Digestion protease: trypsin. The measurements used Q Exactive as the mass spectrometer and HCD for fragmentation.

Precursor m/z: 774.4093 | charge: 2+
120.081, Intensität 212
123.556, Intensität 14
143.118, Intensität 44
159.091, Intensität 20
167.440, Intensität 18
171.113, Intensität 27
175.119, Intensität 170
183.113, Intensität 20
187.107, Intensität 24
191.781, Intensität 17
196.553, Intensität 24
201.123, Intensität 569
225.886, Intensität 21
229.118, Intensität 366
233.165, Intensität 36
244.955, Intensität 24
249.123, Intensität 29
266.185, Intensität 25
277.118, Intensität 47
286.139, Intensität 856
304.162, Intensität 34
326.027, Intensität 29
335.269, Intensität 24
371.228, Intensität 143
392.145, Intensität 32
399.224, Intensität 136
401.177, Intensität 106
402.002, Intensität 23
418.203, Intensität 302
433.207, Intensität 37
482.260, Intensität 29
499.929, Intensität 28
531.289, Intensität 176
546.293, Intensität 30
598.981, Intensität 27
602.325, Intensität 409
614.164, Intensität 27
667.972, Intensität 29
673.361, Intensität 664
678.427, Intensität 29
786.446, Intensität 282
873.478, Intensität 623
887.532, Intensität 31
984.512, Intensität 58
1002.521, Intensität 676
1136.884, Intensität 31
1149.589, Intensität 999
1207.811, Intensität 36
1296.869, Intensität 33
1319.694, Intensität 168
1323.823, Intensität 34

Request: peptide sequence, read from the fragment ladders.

Precursor neutral mass is 1546.804 Da (m/z 774.4093, charge state 2+).

y ions: C-terminus first, starting mass water plus a proton (19.018):
y1 175.119: +156.101 = R
y2 304.162: +129.043 = E
y3 418.203: +114.041 = N
y4 531.289: +113.086 = L/I
y5 602.325: +71.036 = A
y6 673.361: +71.036 = A
y7 786.446: +113.085 = L/I
y8 873.478: +87.032 = S
y9 1002.521: +129.043 = E
y10 1149.589: +147.068 = F
y12 1319.694: +170.105 = a gap consistent with A + V, or G + L/I
From the last y ion to the intact peptide (MH+): 228.12 = a gap consistent with D + L/I, or E + V

We read the b series from the N-terminus, starting from a proton (1.007):
b2 229.118: +228.111 = a gap consistent with D + L/I, or E + V, or M + P
b3 286.139: +57.021 = G
b4 399.224: +113.085 = L/I
b5 546.293: +147.069 = F

These singly charged ions give only part of the sequence: {228.111}GLFESLAALNER. Each L may be isoleucine.

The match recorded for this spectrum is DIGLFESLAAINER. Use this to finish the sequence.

DI weighs 228.111, for the gap of 228.111.
Its calculated mass is 1546.799 Da, and the precursor gives 1546.804.

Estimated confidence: firm, 99%
Peaks accounted for:
  120.081 imm(F)
  143.118 internal-IG-CO
  171.113 internal-IG
  175.119 y1
  201.123 a2
  229.118 b2
  249.123 internal-FE-CO
  277.118 internal-FE
  286.139 b3
  304.162 y2
  371.228 a4
  399.224 b4
  401.177 y3-NH3
  418.203 y3
  531.289 y4
  546.293 b5
  602.325 y5
  673.361 y6
  786.446 y7
  873.478 y8
  984.512 y9-H2O
  1002.521 y9
  1149.589 y10
  1319.694 y12